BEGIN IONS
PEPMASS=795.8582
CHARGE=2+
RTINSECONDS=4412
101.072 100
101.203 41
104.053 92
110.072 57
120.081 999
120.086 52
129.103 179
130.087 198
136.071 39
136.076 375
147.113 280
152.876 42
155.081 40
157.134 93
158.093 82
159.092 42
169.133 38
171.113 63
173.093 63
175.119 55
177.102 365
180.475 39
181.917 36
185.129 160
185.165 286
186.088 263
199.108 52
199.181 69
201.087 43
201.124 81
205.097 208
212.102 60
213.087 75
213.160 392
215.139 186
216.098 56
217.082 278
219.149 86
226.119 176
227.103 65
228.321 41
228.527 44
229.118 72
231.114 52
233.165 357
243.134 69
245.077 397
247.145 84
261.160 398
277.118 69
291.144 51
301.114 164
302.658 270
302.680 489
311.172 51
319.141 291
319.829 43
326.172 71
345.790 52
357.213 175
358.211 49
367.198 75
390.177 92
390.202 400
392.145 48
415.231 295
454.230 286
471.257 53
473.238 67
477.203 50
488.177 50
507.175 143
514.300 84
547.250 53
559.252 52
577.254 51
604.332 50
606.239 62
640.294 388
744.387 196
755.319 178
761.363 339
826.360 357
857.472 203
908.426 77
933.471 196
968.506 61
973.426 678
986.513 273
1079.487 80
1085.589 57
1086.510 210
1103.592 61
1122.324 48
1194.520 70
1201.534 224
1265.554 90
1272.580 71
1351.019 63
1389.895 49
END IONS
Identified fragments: 147.113 = y1 +K, 367.198 = y3 +GY, 454.230 = y4 +S, 640.294 = y6 +GE, 755.319 = y7 +D, 826.360 = y8 +A, 973.426 = y9 +F, 1086.510 = y10 +L, 1201.534 = y11 +D, 1272.580 = y12 +A, 205.097 = b2 +GF, 319.141 = b3 +N, 390.177 = b4 +A, 129.103 = y1-H2O, 130.087 = y1-NH3, 488.177 = b5-NH3, 177.102 = a2, 291.144 = a3, 301.114 = internal-NAD, 120.081 = imm. F, 136.076 = imm. Y
Potential peptides:
- GFNADLFADGESGYK, 99%
Modified residues: none; Chemical formula: C71H99N17O25; Calculated monoisotopic mass: 1589.6998 Da; Error: +1.3 ppm; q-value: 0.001; Measured neutral mass: 1589.702 Da; Order not shown by the fragments: G1-F2, G10-E11, G13-Y14

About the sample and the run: Experimental condition: organism: mouse gut metagenome; material: faeces. Proteins were digested with trypsin. The fragmentation method was HCD, and the measurements were made on Q Exactive HF.